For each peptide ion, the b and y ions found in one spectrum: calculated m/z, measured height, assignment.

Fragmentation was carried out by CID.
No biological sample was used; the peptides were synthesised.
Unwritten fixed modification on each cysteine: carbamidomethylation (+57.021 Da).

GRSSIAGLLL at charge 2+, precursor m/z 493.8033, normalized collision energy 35
<pre>
214.130 [0.004] b(2)
245.186 [0.165] y(2)
251.143 [0.001] b(5)++
301.162 [0.004] b(3)
315.172 [0.003] b(7)++
358.270 [0.030] y(3)
371.714 [0.159] b(8)++
388.194 [0.007] b(4)
415.292 [0.087] y(4)
428.256 [1.000] b(9)++
465.293 [0.019] y(9)++
486.329 [0.017] y(5)
501.278 [0.032] b(5)
572.315 [0.039] b(6)
599.413 [0.003] y(6)
629.337 [0.018] b(7)
686.445 [0.010] y(7)
742.421 [0.409] b(8)
773.477 [0.002] y(8)
855.505 [0.097] b(9)
</pre>

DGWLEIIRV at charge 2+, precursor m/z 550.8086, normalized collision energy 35
<pre>
173.056 [0.002] b(2)
274.187 [0.158] y(2)
315.203 [0.003] y(5)++
359.135 [0.242] b(3)
387.271 [0.137] y(3)
464.784 [0.077] y(7)++
472.219 [0.133] b(4)
492.269 [1.000] b(8)++
500.355 [0.171] y(4)
601.262 [0.104] b(5)
629.398 [0.318] y(5)
714.346 [0.101] b(6)
742.482 [0.384] y(6)
827.430 [0.143] b(7)
928.561 [0.004] y(7)
983.531 [0.051] b(8)
985.583 [0.002] y(8)
</pre>

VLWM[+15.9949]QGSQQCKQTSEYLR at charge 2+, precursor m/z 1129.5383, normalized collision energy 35
<pre>
399.239 [0.027] b(3)
451.266 [0.423] y(3)
546.274 [0.142] b(4)
580.309 [0.176] y(4)
667.341 [0.337] y(5)
674.333 [0.035] b(5)
768.389 [0.750] y(6)
792.875 [0.069] y(13)++
796.371 [0.163] b(13)++
818.387 [0.024] b(7)
896.447 [1.000] y(7)
904.409 [0.157] b(15)++
930.422 [0.395] y(15)++
985.940 [0.018] b(16)++
1023.462 [0.515] y(16)++
1024.542 [0.521] y(8)
1042.482 [0.195] b(17)++
1074.504 [0.246] b(9)
1080.004 [0.557] y(17)++
1184.573 [0.608] y(9)
1234.534 [0.041] b(10)
1312.631 [0.293] y(10)
1362.629 [0.077] b(11)
1490.688 [0.207] b(12)
1527.722 [0.490] y(12)
1584.744 [0.572] y(13)
1678.768 [0.117] b(14)
1712.802 [0.228] y(14)
1807.810 [0.049] b(15)
1970.874 [0.075] b(16)
</pre>

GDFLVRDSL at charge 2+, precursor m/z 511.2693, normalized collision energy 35
<pre>
173.056 [0.032] b(2)
219.134 [0.058] y(2)
295.169 [0.013] y(5)++
320.124 [0.355] b(3)
334.161 [0.067] y(3)
344.692 [0.001] b(6)++
402.206 [0.006] b(7)++
425.245 [0.543] y(7)++
433.208 [0.388] b(4)
445.722 [0.342] b(8)++
482.759 [0.029] y(8)++
490.262 [0.720] y(4)
532.277 [0.349] b(5)
589.330 [1.000] y(5)
688.378 [0.144] b(6)
702.414 [0.354] y(6)
803.405 [0.095] b(7)
849.483 [0.075] y(7)
890.437 [0.228] b(8)
</pre>

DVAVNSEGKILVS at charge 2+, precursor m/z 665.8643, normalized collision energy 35
<pre>
205.118 [0.044] y(2)
215.103 [0.013] b(2)
286.140 [0.044] b(3)
308.705 [0.005] y(6)++
318.202 [0.043] y(3)
373.226 [0.009] y(7)++
385.208 [0.054] b(4)
431.286 [0.024] y(4)
499.251 [0.044] b(5)
507.267 [0.049] b(10)++
559.381 [0.040] y(5)
563.809 [0.510] b(11)++
586.283 [0.045] b(6)
608.351 [0.080] y(12)++
613.343 [1.000] b(12)++
616.403 [0.065] y(6)
715.326 [0.028] b(7)
745.445 [0.029] y(7)
772.347 [0.032] b(8)
832.477 [0.030] y(8)
900.442 [0.042] b(9)
946.520 [0.053] y(9)
1013.526 [0.114] b(10)
1045.589 [0.017] y(10)
1116.626 [0.009] y(11)
1126.610 [0.309] b(11)
1215.694 [0.002] y(12)
1225.679 [0.006] b(12)
</pre>

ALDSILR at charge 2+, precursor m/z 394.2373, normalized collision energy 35
<pre>
175.119 [0.030] y(1)
185.128 [0.278] b(2)
244.663 [0.073] y(4)++
288.203 [0.089] y(2)
300.155 [0.089] b(3)
302.177 [0.007] y(5)++
358.719 [0.029] y(6)++
387.187 [0.029] b(4)
401.287 [0.047] y(3)
488.319 [0.128] y(4)
500.271 [0.046] b(5)
603.346 [1.000] y(5)
613.356 [0.025] b(6)
716.430 [0.008] y(6)
</pre>

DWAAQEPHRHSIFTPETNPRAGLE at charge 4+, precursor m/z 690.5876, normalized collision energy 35
<pre>
261.145 [0.024] y(2)
273.156 [0.003] y(5)++
302.114 [0.091] b(2)
318.166 [0.008] y(3)
321.682 [0.103] y(6)++
364.505 [0.008] b(9)+++
373.151 [0.025] b(3)
378.704 [0.051] y(7)++
389.203 [0.035] y(4)
410.192 [0.007] b(10)+++
429.227 [0.081] y(8)++
439.202 [0.004] b(11)+++
444.188 [0.029] b(4)
468.204 [0.020] b(8)++
525.920 [0.047] b(13)+++
542.275 [0.168] y(10)++
545.304 [0.045] y(5)
546.255 [0.038] b(9)++
559.602 [0.110] b(14)+++
572.246 [0.033] b(5)
591.953 [0.072] b(15)+++
608.983 [0.110] y(16)+++
614.784 [0.062] b(10)++
634.968 [0.140] b(16)+++
642.357 [1.000] y(6)
658.300 [0.156] b(11)++
668.650 [0.395] b(17)+++
701.289 [0.532] b(6)
714.842 [0.039] b(12)++
722.875 [0.031] y(13)++
730.035 [0.061] y(19)+++
739.015 [0.042] b(19)+++
756.400 [0.187] y(7)
766.391 [0.107] y(14)++
772.721 [0.065] y(20)+++
788.376 [0.105] b(13)++
791.049 [0.263] b(20)+++
796.400 [0.101] y(21)+++
798.342 [0.129] b(7)
814.728 [0.452] b(21)+++
820.079 [0.218] y(22)+++
833.735 [0.340] b(22)+++
834.921 [0.028] y(15)++
838.900 [0.672] b(14)++
857.448 [0.146] y(8)
912.971 [0.066] y(16)++
935.401 [0.033] b(8)
951.948 [0.601] b(16)++
981.501 [0.014] y(17)++
986.490 [0.028] y(9)
1002.472 [0.151] b(17)++
1059.493 [0.165] b(18)++
1083.543 [0.031] y(10)
1091.502 [0.006] b(9)
1094.548 [0.004] y(19)++
1158.578 [0.002] y(20)++
1184.591 [0.009] y(11)
1221.589 [0.002] b(21)++
1228.561 [0.002] b(10)
1229.615 [0.001] y(22)++
1250.099 [0.002] b(22)++
1322.654 [0.001] y(23)++
</pre>